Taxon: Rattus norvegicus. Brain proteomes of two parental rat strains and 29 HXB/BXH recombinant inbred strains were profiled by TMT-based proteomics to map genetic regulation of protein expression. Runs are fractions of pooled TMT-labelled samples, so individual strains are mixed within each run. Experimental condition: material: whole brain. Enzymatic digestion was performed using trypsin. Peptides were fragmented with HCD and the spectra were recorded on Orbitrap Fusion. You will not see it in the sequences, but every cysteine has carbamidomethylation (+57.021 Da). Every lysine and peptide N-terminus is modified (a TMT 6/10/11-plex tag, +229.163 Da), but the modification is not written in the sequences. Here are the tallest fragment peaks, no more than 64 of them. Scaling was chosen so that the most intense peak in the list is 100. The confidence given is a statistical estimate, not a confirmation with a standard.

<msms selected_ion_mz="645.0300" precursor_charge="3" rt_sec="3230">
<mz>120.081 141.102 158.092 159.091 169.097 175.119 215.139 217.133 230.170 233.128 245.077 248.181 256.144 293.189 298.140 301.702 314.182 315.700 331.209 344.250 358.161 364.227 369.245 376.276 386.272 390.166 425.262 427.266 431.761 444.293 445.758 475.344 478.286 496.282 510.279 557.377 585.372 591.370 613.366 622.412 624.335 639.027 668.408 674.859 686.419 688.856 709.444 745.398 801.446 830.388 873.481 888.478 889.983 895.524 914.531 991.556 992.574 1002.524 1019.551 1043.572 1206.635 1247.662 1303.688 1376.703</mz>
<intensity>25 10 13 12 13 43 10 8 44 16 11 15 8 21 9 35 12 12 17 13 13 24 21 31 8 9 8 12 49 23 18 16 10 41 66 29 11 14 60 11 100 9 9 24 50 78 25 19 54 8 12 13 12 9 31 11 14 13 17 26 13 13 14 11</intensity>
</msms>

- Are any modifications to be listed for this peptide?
  No, nothing to report.

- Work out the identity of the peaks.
  imm(F) 120.081
y1-NH3 158.092
y1 175.119
tag ion 230.170
internal DE 245.077
y3-NH3 314.182
b3^2 315.700
y3 331.209
internal EID 358.161
b4^2 364.227
b1 386.272
internal PYE 390.166
y4-NH3 427.266
y4 444.293
b5^2 445.758
b6^2 510.279
y5 557.377
b3-NH3 613.366
b8^2 624.335
p-H2O^3 639.027
y6-H2O 668.408
y6 686.419
b9^2 688.856
b10^2 745.398
y7 801.446
b5-NH3 873.481
y8 914.531
a6 991.556
b6-NH3 1002.524
b6 1019.551
y9 1043.572
y10 1206.635
b8 1247.662
y11 1303.688
b9 1376.703

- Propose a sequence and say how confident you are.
  RPFPYEIDEILGVR
Estimated probability: 99%
Other contenders: none

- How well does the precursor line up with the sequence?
  Theoretical m/z = 645.0297, thus error = +0.5 ppm.